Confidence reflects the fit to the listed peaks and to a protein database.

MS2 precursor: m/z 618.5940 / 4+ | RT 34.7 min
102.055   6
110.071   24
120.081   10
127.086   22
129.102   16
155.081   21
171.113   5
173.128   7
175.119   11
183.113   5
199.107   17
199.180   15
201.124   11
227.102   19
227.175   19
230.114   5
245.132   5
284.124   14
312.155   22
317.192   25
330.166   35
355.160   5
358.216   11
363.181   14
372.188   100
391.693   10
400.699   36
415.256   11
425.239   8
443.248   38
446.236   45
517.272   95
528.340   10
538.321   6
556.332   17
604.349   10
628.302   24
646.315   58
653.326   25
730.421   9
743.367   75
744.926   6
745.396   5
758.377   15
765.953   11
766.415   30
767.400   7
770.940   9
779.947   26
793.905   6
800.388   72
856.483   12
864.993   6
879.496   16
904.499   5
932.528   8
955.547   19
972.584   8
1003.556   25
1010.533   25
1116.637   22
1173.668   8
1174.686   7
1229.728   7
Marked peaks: 175.12 -> y1, 317.19 -> y3, 446.24 -> y4, 517.27 -> y5, 646.32 -> y6, 743.37 -> y7, 372.19 -> y7++, 800.39 -> y8, 400.70 -> y8++, 201.12 -> b2, 330.17 -> b3, 443.25 -> b4, 556.33 -> b5, 856.48 -> b8, 955.55 -> b9, 779.95 -> b15++, 864.99 -> b17++, 766.42 -> b23+++, 628.30 -> y6-H2O, 363.18 -> y7-H2O++, 391.69 -> y8-H2O++, 183.11 -> b2-H2O, 312.16 -> b3-H2O, 425.24 -> b4-H2O, 538.32 -> b5-H2O, 770.94 -> b15-H2O++, 173.13 -> a2, 415.26 -> a4, 528.34 -> a5, 127.09 -> int. GP-CO, 155.08 -> int. GP, 171.11 -> int. LG, 199.11 -> int. PE-CO, 199.18 -> int. LL-CO, 227.10 -> int. PE, 227.18 -> int. LL, 230.11 -> int. SAA, 284.12 -> int. GPE, 355.16 -> int. GPEA, 102.06 -> immonium E, 120.08 -> immonium F
Assignment: LSELLGKDVKFVSAAIGPEAEAAR
How sure: very high, 99%
Mass error: +1.5 ppm; Explained intensity: 78%; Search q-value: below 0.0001; Taxon: Akkermansia muciniphila; Precursor neutral mass: 2470.347 Da; Residues whose order the peaks leave open: L1-S2, G6-D8, K10-A15

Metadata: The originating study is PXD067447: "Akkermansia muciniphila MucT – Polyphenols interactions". In terms of species, the sample is from Akkermansia muciniphila ATCC BAA-835. Sample conditions: strain: MucT (ATCC BAA-835); material: cells; medium: basal medium; treatment: vehicle control; time: 21 h. The peptides come from proteins digested with trypsin. Spectra from Orbitrap Exploris 480, fragmentation method HCD.